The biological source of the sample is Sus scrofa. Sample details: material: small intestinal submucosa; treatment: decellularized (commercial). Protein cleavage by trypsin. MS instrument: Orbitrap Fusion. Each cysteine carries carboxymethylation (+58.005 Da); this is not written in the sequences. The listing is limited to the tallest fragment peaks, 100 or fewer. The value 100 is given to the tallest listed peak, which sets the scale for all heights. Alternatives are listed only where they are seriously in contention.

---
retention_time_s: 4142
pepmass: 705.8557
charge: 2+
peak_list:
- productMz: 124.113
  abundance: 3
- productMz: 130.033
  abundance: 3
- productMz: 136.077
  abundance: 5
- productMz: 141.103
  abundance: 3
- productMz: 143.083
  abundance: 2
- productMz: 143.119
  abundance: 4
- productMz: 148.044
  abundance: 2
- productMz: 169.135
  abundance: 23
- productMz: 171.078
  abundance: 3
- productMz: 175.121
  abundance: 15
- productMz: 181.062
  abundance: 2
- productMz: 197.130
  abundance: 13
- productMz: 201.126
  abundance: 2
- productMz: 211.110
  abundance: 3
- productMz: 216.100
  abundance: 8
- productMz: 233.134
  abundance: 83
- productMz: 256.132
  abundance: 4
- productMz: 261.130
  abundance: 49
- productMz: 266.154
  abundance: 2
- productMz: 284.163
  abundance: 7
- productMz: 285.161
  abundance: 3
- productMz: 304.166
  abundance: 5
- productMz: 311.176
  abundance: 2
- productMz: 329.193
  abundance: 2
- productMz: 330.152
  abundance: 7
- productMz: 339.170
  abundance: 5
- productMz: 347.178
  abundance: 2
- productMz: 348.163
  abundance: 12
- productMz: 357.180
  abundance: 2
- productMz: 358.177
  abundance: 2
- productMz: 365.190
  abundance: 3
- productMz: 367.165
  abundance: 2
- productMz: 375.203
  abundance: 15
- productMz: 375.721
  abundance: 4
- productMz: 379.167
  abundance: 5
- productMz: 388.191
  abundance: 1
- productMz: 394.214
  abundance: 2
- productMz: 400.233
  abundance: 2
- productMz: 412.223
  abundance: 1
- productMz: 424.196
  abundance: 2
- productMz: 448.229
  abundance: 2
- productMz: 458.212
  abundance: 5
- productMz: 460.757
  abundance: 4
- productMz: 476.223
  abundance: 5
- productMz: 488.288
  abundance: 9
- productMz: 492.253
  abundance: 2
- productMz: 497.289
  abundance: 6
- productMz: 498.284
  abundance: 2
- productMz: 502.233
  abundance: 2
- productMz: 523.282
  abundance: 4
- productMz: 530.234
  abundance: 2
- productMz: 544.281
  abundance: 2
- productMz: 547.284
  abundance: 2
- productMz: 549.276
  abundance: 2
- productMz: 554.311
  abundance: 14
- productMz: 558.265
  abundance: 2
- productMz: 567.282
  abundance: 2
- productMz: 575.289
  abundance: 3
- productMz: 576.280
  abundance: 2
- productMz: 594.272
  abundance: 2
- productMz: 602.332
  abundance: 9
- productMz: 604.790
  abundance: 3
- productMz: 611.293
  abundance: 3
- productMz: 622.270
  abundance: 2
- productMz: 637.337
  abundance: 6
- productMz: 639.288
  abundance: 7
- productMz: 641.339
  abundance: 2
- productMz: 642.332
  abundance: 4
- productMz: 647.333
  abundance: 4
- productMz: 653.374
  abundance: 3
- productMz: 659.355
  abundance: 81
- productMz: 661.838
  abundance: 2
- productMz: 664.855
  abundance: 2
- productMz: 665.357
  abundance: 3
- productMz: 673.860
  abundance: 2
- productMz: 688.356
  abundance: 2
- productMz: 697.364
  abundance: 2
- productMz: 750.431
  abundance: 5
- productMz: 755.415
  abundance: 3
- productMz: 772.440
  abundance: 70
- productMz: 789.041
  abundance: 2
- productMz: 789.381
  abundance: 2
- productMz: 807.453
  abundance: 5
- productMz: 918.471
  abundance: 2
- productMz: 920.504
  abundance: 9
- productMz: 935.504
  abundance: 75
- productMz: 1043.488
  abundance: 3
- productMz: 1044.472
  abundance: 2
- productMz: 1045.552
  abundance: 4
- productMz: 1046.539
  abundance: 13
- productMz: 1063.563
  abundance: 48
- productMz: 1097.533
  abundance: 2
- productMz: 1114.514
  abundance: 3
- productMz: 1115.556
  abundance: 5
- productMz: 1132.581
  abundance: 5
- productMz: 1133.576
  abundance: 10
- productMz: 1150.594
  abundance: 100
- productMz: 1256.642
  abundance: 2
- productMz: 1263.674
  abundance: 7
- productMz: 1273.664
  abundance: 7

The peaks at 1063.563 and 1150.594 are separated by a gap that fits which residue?
Gap: 87.031 | Match: serine (S) | Residue mass: 87.032

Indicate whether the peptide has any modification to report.
Yes (oxidation on M1).

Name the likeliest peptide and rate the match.
M[+15.9949]LSQYLGNIAER (0.99)

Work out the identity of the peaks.
* 136.077 = immonium Y
* 175.121 = y_1
* 197.130 = b_2-CH4SO
* 201.126 = internal-LS
* 216.100 = internal-SQ
* 233.134 = a_2
* 261.130 = b_2
* 284.163 = b_3-CH4SO
* 285.161 = internal-LGN
* 304.166 = y_2
* 330.152 = b_3-H2O
* 348.163 = b_3
* 358.177 = y_3-NH3
* 375.203 = y_3
* 379.167 = internal-SQY
* 412.223 = b_4-CH4SO
* 448.229 = a_4
* 458.212 = b_4-H2O
* 476.223 = b_4
* 488.288 = y_4
* 492.253 = internal-LSQY
* 523.282 = y_9-H2O++
* 575.289 = b_5-CH4SO
* 602.332 = y_5
* 611.293 = a_5
* 639.288 = b_5
* 641.339 = y_6-H2O
* 642.332 = y_6-NH3
* 659.355 = y_6
* 673.860 = parent-CH4SO++
* 755.415 = y_7-NH3
* 772.440 = y_7
* 918.471 = y_8-NH3
* 935.504 = y_8
* 1045.552 = y_9-H2O
* 1046.539 = y_9-NH3
* 1063.563 = y_9
* 1132.581 = y_10-H2O
* 1133.576 = y_10-NH3
* 1150.594 = y_10
* 1263.674 = y_11

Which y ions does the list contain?
y1, y2, y3, y4, y5, y6, y7, y8, y9, y10 and y11.

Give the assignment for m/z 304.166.
At m/z 304.166: y_2, corresponding to the last 2 residues (ER), charge 1+.